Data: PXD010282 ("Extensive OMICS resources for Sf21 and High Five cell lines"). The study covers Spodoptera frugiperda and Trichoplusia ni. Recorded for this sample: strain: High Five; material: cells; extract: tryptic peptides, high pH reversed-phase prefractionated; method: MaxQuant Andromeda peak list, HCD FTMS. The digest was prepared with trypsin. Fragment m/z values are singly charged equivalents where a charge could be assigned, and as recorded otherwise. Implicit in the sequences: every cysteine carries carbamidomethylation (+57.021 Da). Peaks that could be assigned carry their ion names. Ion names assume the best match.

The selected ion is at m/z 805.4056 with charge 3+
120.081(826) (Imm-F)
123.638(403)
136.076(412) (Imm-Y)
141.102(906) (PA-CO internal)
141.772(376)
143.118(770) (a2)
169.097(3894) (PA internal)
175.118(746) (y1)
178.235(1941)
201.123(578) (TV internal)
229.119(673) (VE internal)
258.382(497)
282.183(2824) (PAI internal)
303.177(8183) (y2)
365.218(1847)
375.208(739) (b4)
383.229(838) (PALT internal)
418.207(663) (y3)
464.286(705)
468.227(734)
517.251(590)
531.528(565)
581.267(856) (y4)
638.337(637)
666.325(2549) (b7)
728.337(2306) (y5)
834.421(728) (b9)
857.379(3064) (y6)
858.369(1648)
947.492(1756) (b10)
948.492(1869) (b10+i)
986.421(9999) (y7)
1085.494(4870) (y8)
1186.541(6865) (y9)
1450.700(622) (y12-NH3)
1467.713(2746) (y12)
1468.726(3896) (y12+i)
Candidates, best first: {"AVFGAGYPAIPALTVEEFYDQR": "very strong"}
Calculated monoisotopic mass: 2413.1954 Da | Cleavages seen: 13 of 21 | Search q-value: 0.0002 | From protein: Immunoglobulin-binding protein 1 (LOC113496598, A0A7E5VU46) | Location: 257-278 | Protein's organism: Trichoplusia ni | Measured neutral mass: 2413.195 Da